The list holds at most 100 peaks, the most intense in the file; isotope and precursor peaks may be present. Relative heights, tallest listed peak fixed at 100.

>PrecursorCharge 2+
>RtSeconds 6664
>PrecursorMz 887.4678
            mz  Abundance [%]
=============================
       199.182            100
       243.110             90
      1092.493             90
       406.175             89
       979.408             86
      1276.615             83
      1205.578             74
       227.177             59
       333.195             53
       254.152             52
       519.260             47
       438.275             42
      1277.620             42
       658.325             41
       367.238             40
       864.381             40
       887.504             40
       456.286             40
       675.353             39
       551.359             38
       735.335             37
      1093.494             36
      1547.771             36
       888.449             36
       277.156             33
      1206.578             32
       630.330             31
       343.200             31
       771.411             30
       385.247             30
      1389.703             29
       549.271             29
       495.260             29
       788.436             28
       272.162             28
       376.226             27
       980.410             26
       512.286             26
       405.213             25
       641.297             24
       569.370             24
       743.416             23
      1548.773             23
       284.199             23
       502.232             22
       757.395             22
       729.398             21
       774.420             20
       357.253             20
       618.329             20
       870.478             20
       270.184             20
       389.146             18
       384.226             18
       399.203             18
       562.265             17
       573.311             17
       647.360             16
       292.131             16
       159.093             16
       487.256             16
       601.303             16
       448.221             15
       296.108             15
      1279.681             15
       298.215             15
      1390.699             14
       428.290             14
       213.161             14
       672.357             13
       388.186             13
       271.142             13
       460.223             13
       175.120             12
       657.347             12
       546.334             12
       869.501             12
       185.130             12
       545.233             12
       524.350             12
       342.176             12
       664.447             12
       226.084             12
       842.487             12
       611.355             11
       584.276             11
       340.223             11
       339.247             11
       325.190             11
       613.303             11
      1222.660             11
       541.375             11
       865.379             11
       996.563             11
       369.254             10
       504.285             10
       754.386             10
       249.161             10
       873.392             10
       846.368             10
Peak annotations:
- y2, 333.195
- y3, 448.221
- y4, 549.271
- y6, 735.335
- y7, 864.381
- y8, 979.408
- y9, 1092.493
- y10, 1205.578
- y11, 1276.615
- y12, 1389.703
- y14, 1547.771
- b2, 227.177
- b3, 284.199
- b4, 385.247
- b6, 569.370
- y7-H2O, 846.368
- b4-H2O, 367.238
- b6-H2O, 551.359
- b7-H2O, 664.447
- a2, 199.182
- a4, 357.253
- a6, 541.375
- int LGT-H2O, 254.152
- int LGT, 272.162
- int LAL, 298.215
- int GTLA, 343.200
- Imm-W, 159.093
- y7 13C, 865.379
- y8 13C, 980.410
- y9 13C, 1093.494
- y10 13C, 1206.578
- y11 13C, 1277.620
- y12 13C, 1390.699
- y14 13C, 1548.773
Suggested sequence: ILGTLALIDEGETDWK (confident)
Chemical formula: C80H128N18O27
Calculated monoisotopic mass: 1772.9196 Da
Precursor error: +0.8 ppm
Matched intensity: 47%
Cleavages seen: 12 of 15
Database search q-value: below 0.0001
Neutral mass: 1772.921 Da
Stretches of unproven order: G11-E12, W15-K16

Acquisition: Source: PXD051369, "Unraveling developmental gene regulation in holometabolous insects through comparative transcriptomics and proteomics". Biological source: Bombyx mori. The sample: material: whole animal; time: egg, freshly laid (white); stage: egg. For digestion, trypsin was used. Instrument: Orbitrap Exploris 480, HCD.